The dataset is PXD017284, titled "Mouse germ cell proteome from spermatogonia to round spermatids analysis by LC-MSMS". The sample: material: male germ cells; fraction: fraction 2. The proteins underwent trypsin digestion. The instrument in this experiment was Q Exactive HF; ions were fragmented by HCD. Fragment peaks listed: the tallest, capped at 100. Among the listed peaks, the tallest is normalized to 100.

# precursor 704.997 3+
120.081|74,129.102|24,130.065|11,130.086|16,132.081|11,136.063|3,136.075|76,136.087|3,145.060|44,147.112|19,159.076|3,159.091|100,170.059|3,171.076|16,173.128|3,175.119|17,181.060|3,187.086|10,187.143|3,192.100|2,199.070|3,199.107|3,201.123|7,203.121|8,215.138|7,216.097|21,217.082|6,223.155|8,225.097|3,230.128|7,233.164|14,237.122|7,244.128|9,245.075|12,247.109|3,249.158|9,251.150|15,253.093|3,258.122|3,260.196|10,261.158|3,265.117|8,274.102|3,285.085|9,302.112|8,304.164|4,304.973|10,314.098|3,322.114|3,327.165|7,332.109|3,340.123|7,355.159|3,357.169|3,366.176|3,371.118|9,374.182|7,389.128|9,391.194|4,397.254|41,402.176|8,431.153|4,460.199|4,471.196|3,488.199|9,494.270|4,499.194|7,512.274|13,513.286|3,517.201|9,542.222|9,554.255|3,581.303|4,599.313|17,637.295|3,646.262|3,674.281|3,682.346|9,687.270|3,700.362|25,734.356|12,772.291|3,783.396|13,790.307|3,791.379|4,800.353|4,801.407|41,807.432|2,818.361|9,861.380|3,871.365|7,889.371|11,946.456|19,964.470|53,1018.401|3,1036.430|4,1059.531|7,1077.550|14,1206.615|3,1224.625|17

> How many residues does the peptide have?
A total of 19 residues.

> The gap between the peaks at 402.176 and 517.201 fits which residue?
Gap: 115.025 | Match: aspartate (D) | Residue mass: 115.027

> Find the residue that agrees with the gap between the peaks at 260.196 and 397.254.
The match is histidine (H): gap 137.058, residue mass 137.059.

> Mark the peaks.
y1 147.112; y2 260.196; y3 397.254; y5 599.313; y6 700.362; y7 801.407; y8 964.470; y9 1077.550; y10 1224.625; b2 145.060; b3 216.097; b4 402.176; b5 517.201; b9 889.371; b10 1036.430; y1-H2O 129.102; y1-NH3 130.086; y4-H2O 494.270; y5-H2O 581.303; y6-H2O 682.346; y7-H2O 783.396; y8-H2O 946.456; y10-H2O 1206.615; b5-H2O 499.194; b8-H2O 772.291; a4 374.182; internal ES-H2O 199.070; internal ES 217.082; internal HI-CO 223.155; internal N(+0.98)H-CO 225.097; internal AW-CO 230.128; internal FI-CO 233.164; internal YT-CO 237.122; internal SGV 244.128; internal DE 245.075; internal YT-H2O 247.109; internal HI 251.150; internal N(+0.98)H 253.093; internal AW 258.122; internal FI 261.158; internal YT 265.117; internal ESG 274.102; internal WD 302.112; internal GVF 304.164; internal DES-H2O 314.098; internal SN(+0.98)H-H2O 322.114; internal DES 332.109; internal SN(+0.98)H 340.123; internal N(+0.98)HI 366.176; internal DESG 389.128; internal SGVF 391.194; internal WDE 431.153; imm. F 120.081; imm. Y 136.075; imm. W 159.091

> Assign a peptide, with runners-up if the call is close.
SGAWDESGVFIYTTSN(+0.98)HIK (very high)

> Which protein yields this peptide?
Coatomer subunit alpha (Copa, Q8CIE6), residues 532 to 550.

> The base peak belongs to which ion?
At m/z 159.091 the ion is imm. W, which denotes the immonium ion of tryptophan.